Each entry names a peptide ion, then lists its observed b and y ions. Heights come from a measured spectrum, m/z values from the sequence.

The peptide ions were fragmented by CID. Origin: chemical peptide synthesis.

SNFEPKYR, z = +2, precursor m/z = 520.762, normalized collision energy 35
175.119:2 <y1>
202.082:19 <b2>
282.169:3 <y4²⁺>
338.182:13 <y2>
349.151:17 <b3>
420.224:42 <y6²⁺>
466.277:5 <y3>
477.246:10 <y7²⁺>
478.193:19 <b4>
563.330:100 <y4>
692.373:33 <y5>
839.441:27 <y6>
866.404:3 <b7>

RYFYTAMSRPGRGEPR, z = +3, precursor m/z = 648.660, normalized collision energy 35
272.172:57 <y2>
384.709:4 <y7²⁺>
458.236:6 <y4>
467.240:2 <b3>
588.785:14 <b9²⁺>
614.337:6 <y5>
637.311:82 <b10²⁺>
731.351:2 <b5>
743.872:10 <b12²⁺>
768.411:10 <y7>
772.383:63 <b13²⁺>
802.388:6 <b6>
812.904:6 <y14²⁺>
836.904:100 <b14²⁺>
885.431:20 <b15²⁺>
894.436:53 <y15²⁺>
933.429:6 <b7>
1020.461:4 <b8>
1330.636:2 <b11>

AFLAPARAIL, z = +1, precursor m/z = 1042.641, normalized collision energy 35
332.197:8 <b3>
403.234:5 <b4>
472.324:8 <y4>
500.287:2 <b5>
543.361:2 <y5>
571.324:5 <b6>
640.414:38 <y6>
711.451:27 <y7>
727.425:100 <b7>
798.462:50 <b8>
824.535:20 <y8>
911.546:85 <b9>
971.604:5 <y9>

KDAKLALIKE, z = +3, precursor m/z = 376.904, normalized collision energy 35
148.060:20 <y1>
195.123:2 <y3²⁺>
222.134:2 <b4²⁺>
244.129:3 <b2>
251.665:5 <y4²⁺>
276.155:16 <y2>
278.676:9 <b5²⁺>
287.184:6 <y5²⁺>
314.195:10 <b6²⁺>
315.166:6 <b3>
343.726:14 <y6²⁺>
389.239:29 <y3>
407.773:8 <y7²⁺>
427.279:11 <b8²⁺>
443.261:57 <b4>
491.326:47 <b9²⁺>
500.806:100 <y9²⁺>
502.324:52 <y4>
556.345:6 <b5>
573.361:34 <y5>
627.382:2 <b6>
686.445:8 <y6>
740.466:2 <b7>
853.551:7 <b8>

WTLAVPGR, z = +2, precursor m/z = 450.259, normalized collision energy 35
214.634:2 <y4²⁺>
288.134:47 <b2>
306.695:3 <y6²⁺>
329.193:54 <y3>
357.219:1 <y7²⁺>
401.218:6 <b3>
428.262:31 <y4>
472.255:15 <b4>
499.299:45 <y5>
571.324:15 <b5>
612.383:100 <y6>
713.430:6 <y7>

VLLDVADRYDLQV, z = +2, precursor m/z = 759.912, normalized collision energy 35
246.145:4 <y2>
359.229:3 <y3>
441.271:3 <b4>
474.256:2 <y4>
540.339:5 <b5>
580.801:11 <b10²⁺>
611.376:4 <b6>
637.319:21 <y5>
653.836:3 <y11²⁺>
701.372:100 <b12²⁺>
726.403:2 <b7>
793.420:2 <y6>
882.504:10 <b8>
908.447:5 <y7>
979.484:10 <y8>
1045.568:12 <b9>
1078.553:3 <y9>
1160.595:21 <b10>
1193.580:3 <y10>
1273.679:32 <b11>
1306.664:2 <y11>

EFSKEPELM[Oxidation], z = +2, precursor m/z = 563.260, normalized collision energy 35
166.053:18 <y1>
277.118:6 <b2>
279.137:23 <y2>
359.674:2 <b6²⁺>
364.150:2 <b3>
408.180:4 <y3>
424.195:3 <b7²⁺>
425.205:11 <y7²⁺>
480.737:12 <b8²⁺>
492.245:3 <b4>
498.739:11 <y8²⁺>
505.233:100 <y4>
621.288:9 <b5>
634.275:31 <y5>
762.370:15 <y6>
847.383:6 <b7>
849.402:20 <y7>
960.467:22 <b8>
996.471:3 <y8>

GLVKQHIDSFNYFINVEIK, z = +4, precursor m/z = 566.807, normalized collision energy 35
260.197:2 <y2>
301.679:1 <y5²⁺>
358.221:8 <y6²⁺>
389.239:3 <y3>
413.888:1 <b11³⁺>
431.755:11 <y7²⁺>
468.242:8 <b12³⁺>
488.308:5 <y4>
513.287:2 <y8²⁺>
517.265:26 <b13³⁺>
554.959:22 <b14³⁺>
592.974:2 <b15³⁺>
602.351:29 <y5>
620.328:24 <b11²⁺>
625.997:5 <b16³⁺>
669.011:5 <b17³⁺>
698.705:3 <y17³⁺>
701.859:100 <b12²⁺>
706.705:4 <b18³⁺>
715.435:44 <y6>
775.394:44 <b13²⁺>
776.478:13 <b7>
831.936:4 <b14²⁺>
862.503:10 <y7>
888.957:3 <b15²⁺>
1003.013:3 <b17²⁺>

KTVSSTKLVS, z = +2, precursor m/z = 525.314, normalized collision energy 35
205.118:5 <y2>
230.150:3 <b2>
329.218:5 <b3>
410.742:1 <y8²⁺>
416.250:8 <b4>
423.258:8 <b8²⁺>
446.297:4 <y4>
472.792:100 <b9²⁺>
503.282:6 <b5>
547.345:2 <y5>
604.330:5 <b6>
634.377:3 <y6>
721.409:8 <y7>
732.425:11 <b7>
820.477:13 <y8>
845.509:11 <b8>
921.525:20 <y9>
944.578:2 <b9>

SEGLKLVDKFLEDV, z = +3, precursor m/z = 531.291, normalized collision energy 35
217.082:6 <b2>
274.103:2 <b3>
387.187:1 <b4>
475.240:2 <y4>
603.342:10 <y10²⁺>
659.884:2 <y11²⁺>
688.395:100 <y12²⁺>
750.403:1 <y6>
752.917:1 <y13²⁺>

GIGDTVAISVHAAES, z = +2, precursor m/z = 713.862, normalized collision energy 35
235.092:3 <y2>
343.161:8 <b4>
444.209:11 <b5>
514.226:22 <y5>
525.783:22 <b11²⁺>
543.277:28 <b6>
561.301:8 <b12²⁺>
596.820:39 <b13²⁺>
600.299:8 <y12²⁺>
613.294:19 <y6>
614.314:28 <b7>
628.810:39 <y13²⁺>
661.341:97 <b14²⁺>
685.352:50 <y14²⁺>
700.326:100 <y7>
727.398:31 <b8>
813.410:42 <y8>
814.430:19 <b9>
884.447:69 <y9>
913.499:6 <b10>
983.516:19 <y10>
1050.558:8 <b11>
1084.563:8 <y11>
1121.595:6 <b12>
1192.632:36 <b13>
1256.612:11 <y13>

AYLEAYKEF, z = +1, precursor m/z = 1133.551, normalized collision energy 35
423.224:8 <y3>
477.234:4 <b4>
548.271:11 <b5>
586.287:8 <y4>
657.324:7 <y5>
711.335:29 <b6>
786.367:5 <y6>
839.430:11 <b7>
899.451:5 <y7>
968.472:100 <b8>

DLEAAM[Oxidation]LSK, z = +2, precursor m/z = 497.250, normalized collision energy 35
147.113:3 <y1>
229.118:44 <b2>
234.145:11 <y2>
347.229:7 <y3>
358.161:28 <b3>
383.194:10 <y7²⁺>
429.198:19 <b4>
439.736:3 <y8²⁺>
565.301:31 <y5>
636.339:62 <y6>
647.271:5 <b6>
760.355:15 <b7>
765.381:100 <y7>
847.387:19 <b8>